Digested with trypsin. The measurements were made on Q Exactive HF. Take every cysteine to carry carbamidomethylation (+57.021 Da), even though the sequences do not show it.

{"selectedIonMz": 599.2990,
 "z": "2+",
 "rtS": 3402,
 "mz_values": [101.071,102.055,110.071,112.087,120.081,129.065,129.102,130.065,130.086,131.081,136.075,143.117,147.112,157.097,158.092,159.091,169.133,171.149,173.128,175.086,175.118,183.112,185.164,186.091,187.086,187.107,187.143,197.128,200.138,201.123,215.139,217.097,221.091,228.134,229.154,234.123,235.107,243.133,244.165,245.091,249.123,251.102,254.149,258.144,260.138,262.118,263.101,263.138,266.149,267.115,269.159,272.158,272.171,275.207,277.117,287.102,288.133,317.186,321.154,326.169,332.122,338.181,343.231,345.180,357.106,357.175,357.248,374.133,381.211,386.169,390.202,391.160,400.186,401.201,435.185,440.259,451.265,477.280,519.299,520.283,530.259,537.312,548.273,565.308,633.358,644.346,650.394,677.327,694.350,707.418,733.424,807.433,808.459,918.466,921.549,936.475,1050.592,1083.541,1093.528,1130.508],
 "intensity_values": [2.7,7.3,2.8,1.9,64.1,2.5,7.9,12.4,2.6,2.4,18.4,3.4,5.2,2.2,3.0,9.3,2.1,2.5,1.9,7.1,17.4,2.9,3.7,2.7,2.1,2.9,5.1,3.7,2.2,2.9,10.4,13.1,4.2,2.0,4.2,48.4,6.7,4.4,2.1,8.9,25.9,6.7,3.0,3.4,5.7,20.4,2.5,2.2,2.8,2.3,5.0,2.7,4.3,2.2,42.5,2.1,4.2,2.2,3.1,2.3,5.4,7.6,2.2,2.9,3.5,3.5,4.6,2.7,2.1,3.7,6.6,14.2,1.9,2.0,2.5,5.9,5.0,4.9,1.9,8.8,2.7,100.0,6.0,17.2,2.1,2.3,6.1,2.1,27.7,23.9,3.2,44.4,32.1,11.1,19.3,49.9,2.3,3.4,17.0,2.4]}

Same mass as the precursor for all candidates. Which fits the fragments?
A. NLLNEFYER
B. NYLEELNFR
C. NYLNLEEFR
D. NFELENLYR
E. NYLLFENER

Pick D, NFELENLYR. Matched b and y ions: 3 for A, 2 for B, 2 for C, 10 for D and 2 for E.

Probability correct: 99%
Ion assignments:
175.118 → y1 +R
338.181 → y2 +Y
451.265 → y3 +L
565.308 → y4 +N
694.350 → y5 +E
807.433 → y6 +L
936.475 → y7 +E
1083.541 → y8 +F
262.118 → b2 +NF
391.160 → b3 +E
158.092 → y1-NH3
321.154 → y2-NH3
677.327 → y5-NH3
918.466 → y7-H2O
245.091 → b2-NH3
374.133 → b3-NH3
234.123 → a2
200.138 → NL-CO internal
215.139 → EL-CO internal
228.134 → NL internal
243.133 → EL internal
249.123 → FE-CO internal
277.117 → FE internal
357.175 → LEN internal
390.202 → FEL internal
102.055 → immonium E
112.087 → immonium R-NH3
120.081 → immonium F
136.075 → immonium Y